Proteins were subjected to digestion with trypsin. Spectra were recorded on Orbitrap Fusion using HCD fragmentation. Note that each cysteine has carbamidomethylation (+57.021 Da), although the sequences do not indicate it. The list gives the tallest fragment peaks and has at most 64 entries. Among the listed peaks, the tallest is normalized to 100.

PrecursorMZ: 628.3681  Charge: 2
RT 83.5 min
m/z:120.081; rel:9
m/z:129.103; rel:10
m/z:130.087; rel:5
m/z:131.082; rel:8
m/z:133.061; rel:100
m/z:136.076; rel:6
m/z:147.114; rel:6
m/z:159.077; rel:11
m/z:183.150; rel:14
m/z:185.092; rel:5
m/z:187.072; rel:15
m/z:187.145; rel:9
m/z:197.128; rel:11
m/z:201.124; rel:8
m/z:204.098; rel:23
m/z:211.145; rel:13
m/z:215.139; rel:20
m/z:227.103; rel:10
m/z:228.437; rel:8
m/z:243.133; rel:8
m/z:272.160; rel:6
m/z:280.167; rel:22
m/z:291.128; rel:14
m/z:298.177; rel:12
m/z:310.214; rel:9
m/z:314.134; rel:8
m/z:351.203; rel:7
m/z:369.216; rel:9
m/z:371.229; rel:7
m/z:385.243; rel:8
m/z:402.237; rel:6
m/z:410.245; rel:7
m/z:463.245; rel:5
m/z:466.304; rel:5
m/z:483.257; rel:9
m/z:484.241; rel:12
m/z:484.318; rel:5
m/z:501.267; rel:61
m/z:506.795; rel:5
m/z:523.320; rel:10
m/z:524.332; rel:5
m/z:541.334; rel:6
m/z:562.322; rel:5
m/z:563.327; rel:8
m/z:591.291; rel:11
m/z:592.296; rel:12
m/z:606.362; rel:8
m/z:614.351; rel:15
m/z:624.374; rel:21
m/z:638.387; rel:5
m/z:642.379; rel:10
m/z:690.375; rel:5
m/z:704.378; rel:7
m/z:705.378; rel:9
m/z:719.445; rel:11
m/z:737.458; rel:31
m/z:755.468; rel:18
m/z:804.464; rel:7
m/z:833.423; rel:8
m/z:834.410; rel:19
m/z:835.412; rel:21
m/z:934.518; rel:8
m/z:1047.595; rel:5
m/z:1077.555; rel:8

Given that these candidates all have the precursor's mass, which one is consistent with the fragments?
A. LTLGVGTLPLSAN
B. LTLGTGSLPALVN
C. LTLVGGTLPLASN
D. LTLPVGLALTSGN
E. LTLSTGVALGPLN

It's A: LTLGVGTLPLSAN. Compare the matched b and y ions: 11 for A, 3 for B, 9 for C, 2 for D and 2 for E.

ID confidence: 99%
Marked peaks:
- y1, 133.061
- y2, 204.098
- y3, 291.128
- y5, 501.267
- y6, 614.351
- b2, 215.139
- b4, 385.243
- b5, 484.318
- b6, 541.334
- b7, 642.379
- b8, 755.468
- y2-NH3, 187.072
- y5-H2O, 483.257
- y5-NH3, 484.241
- b2-H2O, 197.128
- b3-H2O, 310.214
- b5-H2O, 466.304
- b6-H2O, 523.320
- b7-H2O, 624.374
- b8-H2O, 737.458
- a2, 187.145
- internal-GT-CO, 131.082
- internal-GT, 159.077
- internal-LP-CO, 183.150
- internal-LS, 201.124
- internal-LP, 211.145
- internal-TLG, 272.160
- internal-PLS-H2O, 280.167
- internal-PLS, 298.177
- internal-GTLP, 369.216
- internal-TLGV, 371.229